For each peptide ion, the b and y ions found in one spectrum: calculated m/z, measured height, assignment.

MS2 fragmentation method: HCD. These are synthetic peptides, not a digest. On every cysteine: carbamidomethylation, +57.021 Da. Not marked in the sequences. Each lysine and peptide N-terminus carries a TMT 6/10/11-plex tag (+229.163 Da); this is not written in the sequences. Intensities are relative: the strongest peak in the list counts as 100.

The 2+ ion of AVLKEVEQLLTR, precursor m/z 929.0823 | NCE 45
175.119 (53) [y1]
276.167 (11) [y2]
301.207 (100) [b1]
389.251 (10) [y3]
400.276 (71) [b2]
502.335 (11) [y4]
513.360 (40) [b3]
549.868 (16) [b6++]
614.389 (41) [b7++]
630.393 (34) [y5]
678.419 (34) [b8++]
734.961 (6) [b9++]
759.436 (8) [y6]
778.982 (3) [y11++]
858.504 (25) [y7]
870.618 (14) [b4]
987.547 (11) [y8]
999.660 (17) [b5]
1098.729 (7) [b6]
1227.771 (8) [b7]
1344.805 (6) [y9]
1355.830 (6) [b8]
1457.889 (7) [y10]
1556.957 (4) [y11]

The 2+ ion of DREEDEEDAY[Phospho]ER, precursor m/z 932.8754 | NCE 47
175.119 (100) [y1]
304.162 (12) [y2]
345.197 (35) [b1]
501.298 (9) [b2]
502.230 (3) [b6++]
547.191 (3) [y3]
566.751 (5) [b7++]
618.228 (34) [y4]
624.265 (13) [b8++]
630.341 (3) [b3]
733.255 (4) [y5]
759.383 (6) [b4]
874.410 (11) [b5]
991.340 (2) [y7]
1003.453 (2) [b6]
1247.522 (3) [b8]

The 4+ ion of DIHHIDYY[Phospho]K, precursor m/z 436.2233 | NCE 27
188.642 (1) [y1++]
310.156 (3) [y2++]
320.842 (9) [b6+++]
345.197 (13) [b1]
366.703 (21) [b4++]
376.276 (87) [y1]
391.688 (19) [y3++]
423.245 (10) [b5++]
449.201 (2) [y4++]
456.206 (2) [b8+++]
458.281 (3) [b2]
466.565 (3) [y8+++]
480.759 (100) [b6++]
562.290 (38) [b7++]
595.340 (13) [b3]
619.305 (22) [y2]
642.802 (1) [y7++]
732.399 (2) [b4]
782.369 (2) [y3]

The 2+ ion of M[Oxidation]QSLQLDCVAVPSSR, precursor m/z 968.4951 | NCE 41
175.119 (61) [y1]
262.151 (13) [y2]
349.183 (5) [y3]
377.206 (10) [b1]
446.236 (100) [y4]
505.264 (5) [b2]
545.304 (20) [y5]
592.296 (9) [b3]
616.341 (21) [y6]
705.380 (9) [b4]
715.410 (13) [y7]
833.439 (10) [b5]
875.440 (91) [y8]
946.523 (2) [b6]
990.467 (14) [y9]
1061.550 (3) [b7]
1103.551 (10) [y10]
1221.581 (1) [b8]
1231.610 (7) [y11]
1344.694 (7) [y12]
1431.726 (7) [y13]
1559.785 (3) [y14]

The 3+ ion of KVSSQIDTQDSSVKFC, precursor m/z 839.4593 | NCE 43
179.048 (25) [y1]
294.218 (21) [b1++]
326.117 (10) [y2]
343.752 (19) [b2++]
387.268 (37) [b3++]
430.784 (45) [b4++]
494.813 (100) [b5++]
551.355 (17) [b6++]
587.428 (43) [b1]
608.869 (91) [b7++]
659.393 (10) [b8++]
683.375 (45) [y3]
686.497 (13) [b2]
773.529 (11) [b3]
780.935 (10) [b10++]
782.443 (12) [y4]
860.561 (12) [b4]
869.475 (10) [y5]
956.507 (16) [y6]
988.619 (20) [b5]
1071.534 (10) [y7]
1101.703 (3) [b6]
1216.730 (11) [b7]
1300.641 (3) [y9]
1317.778 (2) [b8]

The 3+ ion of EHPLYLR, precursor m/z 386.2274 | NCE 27
175.119 (12) [y1]
248.639 (17) [b2++]
288.203 (6) [y2]
297.166 (5) [b3++]
331.205 (100) [y5++]
353.708 (5) [b4++]
359.213 (44) [b1]
399.735 (1) [y6++]
435.240 (3) [b5++]
451.266 (73) [y3]
496.272 (88) [b2]
564.350 (39) [y4]
661.403 (20) [y5]

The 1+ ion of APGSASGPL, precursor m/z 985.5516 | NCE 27
229.155 (2) [y2]
301.207 (29) [b1]
373.208 (1) [y4]
398.260 (2) [b2]
455.282 (4) [b3]
542.314 (9) [b4]
613.351 (18) [b5]
685.352 (100) [y8]
700.383 (18) [b6]
757.404 (22) [b7]
854.457 (2) [b8]

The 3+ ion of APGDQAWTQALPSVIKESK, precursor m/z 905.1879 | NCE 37
301.207 (56) [b1]
376.276 (92) [y1]
463.308 (21) [y2]
475.308 (8) [y4++]
570.308 (62) [b4]
592.350 (21) [y3]
673.426 (59) [y8++]
698.367 (33) [b5]
729.968 (10) [y9++]
769.404 (100) [b6]
949.608 (26) [y4]
955.484 (26) [b7]
1056.531 (15) [b8]
1062.692 (18) [y5]
1184.590 (15) [b9]
1345.846 (79) [y8]
1368.711 (8) [b11]
1458.930 (10) [y9]
1529.967 (10) [y10]
1651.864 (10) [b14]